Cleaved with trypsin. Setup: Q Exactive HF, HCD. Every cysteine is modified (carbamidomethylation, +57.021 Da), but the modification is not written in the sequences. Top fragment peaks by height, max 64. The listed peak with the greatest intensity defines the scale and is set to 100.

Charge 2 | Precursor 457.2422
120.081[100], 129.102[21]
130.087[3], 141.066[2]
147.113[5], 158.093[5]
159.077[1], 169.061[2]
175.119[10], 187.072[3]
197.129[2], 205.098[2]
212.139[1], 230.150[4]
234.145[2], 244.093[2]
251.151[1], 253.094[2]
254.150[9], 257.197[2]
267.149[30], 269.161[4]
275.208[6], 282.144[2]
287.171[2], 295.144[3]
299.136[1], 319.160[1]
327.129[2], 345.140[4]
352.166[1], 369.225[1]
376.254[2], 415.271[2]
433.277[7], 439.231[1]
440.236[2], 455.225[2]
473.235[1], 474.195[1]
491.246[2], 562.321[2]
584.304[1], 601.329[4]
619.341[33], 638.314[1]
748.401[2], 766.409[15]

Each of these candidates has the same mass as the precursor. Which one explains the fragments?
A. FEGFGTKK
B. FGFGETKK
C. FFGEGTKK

C (FFGEGTKK).

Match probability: 0.99
Marked peaks:
mz,ion
120.081,imm. F
129.102,y1-18
130.087,y1-17
141.066,GT-18 internal
147.113,y1
159.077,GT internal
169.061,GE-18 internal
187.072,GE internal
205.098,FG internal
212.139,TK-18 internal
230.150,TK internal
244.093,GEG internal
257.197,y2-18
267.149,a2
269.161,GTK-18 internal
275.208,y2
287.171,GTK internal
295.144,b2
345.140,GEGT internal
352.166,b3
376.254,y3
415.271,y4-18
433.277,y4
562.321,y5
601.329,y6-18
619.341,y6
748.401,y7-18
766.409,y7